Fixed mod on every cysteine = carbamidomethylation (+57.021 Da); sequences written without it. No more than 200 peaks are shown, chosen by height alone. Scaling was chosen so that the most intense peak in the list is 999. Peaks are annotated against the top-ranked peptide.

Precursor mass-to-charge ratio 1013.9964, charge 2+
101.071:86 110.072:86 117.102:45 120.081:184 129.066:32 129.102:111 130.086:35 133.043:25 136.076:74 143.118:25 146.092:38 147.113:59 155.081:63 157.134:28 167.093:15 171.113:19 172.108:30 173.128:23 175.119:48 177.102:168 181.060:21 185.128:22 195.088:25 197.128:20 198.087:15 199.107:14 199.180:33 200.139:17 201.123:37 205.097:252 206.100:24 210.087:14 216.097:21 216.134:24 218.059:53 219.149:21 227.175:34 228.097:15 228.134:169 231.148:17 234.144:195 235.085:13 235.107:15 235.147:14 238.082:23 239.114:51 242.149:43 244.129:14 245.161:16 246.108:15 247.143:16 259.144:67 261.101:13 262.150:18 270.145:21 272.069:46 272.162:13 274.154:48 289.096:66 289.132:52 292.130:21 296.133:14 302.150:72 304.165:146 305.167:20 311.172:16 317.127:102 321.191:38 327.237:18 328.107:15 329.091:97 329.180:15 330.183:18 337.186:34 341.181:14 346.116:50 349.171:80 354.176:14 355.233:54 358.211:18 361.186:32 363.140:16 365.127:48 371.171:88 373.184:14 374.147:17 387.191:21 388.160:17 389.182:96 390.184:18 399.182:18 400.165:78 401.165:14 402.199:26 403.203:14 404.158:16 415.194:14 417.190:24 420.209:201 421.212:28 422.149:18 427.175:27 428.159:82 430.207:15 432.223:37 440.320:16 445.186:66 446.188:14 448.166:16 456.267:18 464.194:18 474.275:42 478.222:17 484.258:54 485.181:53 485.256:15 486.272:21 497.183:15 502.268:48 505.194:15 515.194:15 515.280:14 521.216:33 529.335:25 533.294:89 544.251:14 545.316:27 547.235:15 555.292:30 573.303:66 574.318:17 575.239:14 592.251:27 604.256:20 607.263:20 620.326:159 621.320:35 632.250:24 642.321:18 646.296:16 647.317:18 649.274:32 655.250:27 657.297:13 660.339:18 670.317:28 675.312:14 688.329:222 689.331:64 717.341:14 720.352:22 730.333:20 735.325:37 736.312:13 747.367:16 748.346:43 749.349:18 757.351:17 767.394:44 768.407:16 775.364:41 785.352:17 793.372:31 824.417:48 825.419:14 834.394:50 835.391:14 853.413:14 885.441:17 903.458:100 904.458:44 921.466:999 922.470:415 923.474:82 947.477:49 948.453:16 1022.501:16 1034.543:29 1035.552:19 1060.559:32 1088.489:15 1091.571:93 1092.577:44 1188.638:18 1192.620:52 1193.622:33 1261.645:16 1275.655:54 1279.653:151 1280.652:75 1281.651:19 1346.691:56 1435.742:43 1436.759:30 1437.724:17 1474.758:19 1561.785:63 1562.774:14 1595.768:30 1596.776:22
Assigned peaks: 147.113 y1+ +K | 234.144 y2+ +S | 349.171 y3+ +D | 420.209 y4+ +A | 533.294 y5+ +I | 620.326 y6+ +S | 767.394 y7+ +F | 824.417 y8+ +G | 921.466 y9+ +P | 1034.543 y10+ +I | 1091.571 y11+ +G | 1192.620 y12+ +T | 1279.653 y13+ +S | 1435.742 y15+ +GV | 1595.768 y16+ +C | 205.097 b2+ +GF | 304.165 b3+ +V | 432.223 b4+ +Q | 592.251 b5+ +C | 649.274 b6+ +G | 748.346 b7+ +V | 129.102 y1-H2O+ | 130.086 y1-NH3+ | 216.134 y2-H2O+ | 402.199 y4-H2O+ | 515.280 y5-H2O+ | 903.458 y9-H2O+ | 1261.645 y13-H2O+ | 853.413 y17-H2O++ | 415.194 b4-NH3+ | 632.250 b6-NH3+ | 730.333 b7-H2O+ | 177.102 a2+ | 720.352 a7+ | 143.118 int(GI-CO) | 155.081 int(PG) | 157.134 int(IA-CO) | 171.113 int(GI) | 173.128 int(SI-CO) | 185.128 int(IA) | 200.139 int(VQ-CO) | 201.123 int(SI) | 218.059 int(CG) | 219.149 int(FV-CO) | 228.097 int(STG-H2O) | 228.134 int(VQ) | 235.107 int(FS) | 244.129 int(GVS) | 246.108 int(STG) | 247.143 int(FV) | 261.101 int(QC-CO) | 272.162 int(TGI) | 289.096 int(QC) | 292.130 int(GFS) | 302.150 int(PGF) | 317.127 int(CGV) | 346.116 int(QCG) | 389.182 int(PGFS) | 404.158 int(CGVS) | 445.186 int(VQCG) | 502.268 int(PGFSI) | 573.303 int(PGFSIA) | 101.071 immonium Q | 120.081 immonium F | 133.043 immonium C(cam) | 206.100 b2+ 13C | 235.147 y2+ 13C | 305.167 b3+ 13C | 390.184 int(PGFS) 13C | 403.203 y4-H2O+ 13C | 421.212 y4+ 13C | 446.188 int(VQCG) 13C | 749.349 b7+ 13C | 825.419 y8+ 13C | 904.458 y9-H2O+ 13C | 922.470 y9+ 13C | 923.474 y9+ 13C2 | 1035.552 y10+ 13C | 1092.577 y11+ 13C | 1193.622 y12+ 13C | 1280.652 y13+ 13C | 1281.651 y13+ 13C2 | 1596.776 y16+ 13C
Assignment: GFVQCGVSTGIPGFSIADSK - confident
Mods: only the fixed ones
Elemental formula: C89H139N23O29S
Calculated monoisotopic mass: 2025.9830 Da
Precursor mass error: -2.3 ppm
Explained intensity: 62%
Cleavages seen: 18 of 19
From protein: General L-amino acid-binding periplasmic protein AapJ (aapJ_2, A0ABR4RI95)
Protein positions: 33-52
Species: Bordetella bronchiseptica
Precursor neutral mass: 2025.978 Da
Order not shown by the fragments: G1-F2

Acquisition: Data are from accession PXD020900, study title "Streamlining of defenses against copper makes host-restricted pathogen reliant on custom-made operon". The sample is from Bordetella bronchiseptica. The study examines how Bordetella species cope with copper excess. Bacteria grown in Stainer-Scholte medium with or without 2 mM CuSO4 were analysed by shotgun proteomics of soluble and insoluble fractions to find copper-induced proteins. Experimental condition: material: cells; medium: Stainer-Scholte medium. Cleaved with trypsin. MS used: Q Exactive.